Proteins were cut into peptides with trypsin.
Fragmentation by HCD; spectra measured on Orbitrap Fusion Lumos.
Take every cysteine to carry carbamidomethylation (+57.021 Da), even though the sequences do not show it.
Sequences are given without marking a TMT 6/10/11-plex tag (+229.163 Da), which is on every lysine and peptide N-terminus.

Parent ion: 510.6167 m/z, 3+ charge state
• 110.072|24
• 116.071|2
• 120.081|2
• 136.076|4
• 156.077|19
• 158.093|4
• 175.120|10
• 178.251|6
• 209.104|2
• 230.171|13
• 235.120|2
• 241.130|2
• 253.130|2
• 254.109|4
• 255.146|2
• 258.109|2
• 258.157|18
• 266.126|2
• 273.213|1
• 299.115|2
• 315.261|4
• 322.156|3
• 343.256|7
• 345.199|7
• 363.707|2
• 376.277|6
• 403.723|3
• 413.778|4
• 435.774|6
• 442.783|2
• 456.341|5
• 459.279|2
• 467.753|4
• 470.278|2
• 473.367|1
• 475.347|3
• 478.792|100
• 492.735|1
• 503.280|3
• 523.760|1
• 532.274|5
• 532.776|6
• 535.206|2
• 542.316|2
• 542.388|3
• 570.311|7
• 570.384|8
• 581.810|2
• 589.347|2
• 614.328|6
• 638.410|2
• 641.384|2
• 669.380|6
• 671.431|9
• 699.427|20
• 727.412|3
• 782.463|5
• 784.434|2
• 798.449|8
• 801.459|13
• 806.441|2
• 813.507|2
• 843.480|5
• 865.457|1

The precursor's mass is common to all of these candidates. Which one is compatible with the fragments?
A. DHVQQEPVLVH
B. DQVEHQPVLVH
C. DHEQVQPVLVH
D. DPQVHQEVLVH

Answer D: DPQVHQEVLVH.

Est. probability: 0.99
Matched peaks: {"immonium H": 110.072, "y1": 156.077, "whole tag": 230.171, "y2": 255.146, "b1": 345.199, "b5²⁺": 403.723, "b6²⁺": 467.753, "b7-NH3²⁺": 523.760, "b7²⁺": 532.274, "b7²⁺ M+1": 532.776, "a3": 542.316, "b3": 570.311, "b8²⁺": 581.810, "a4": 641.384, "b4": 669.380, "b5": 806.441}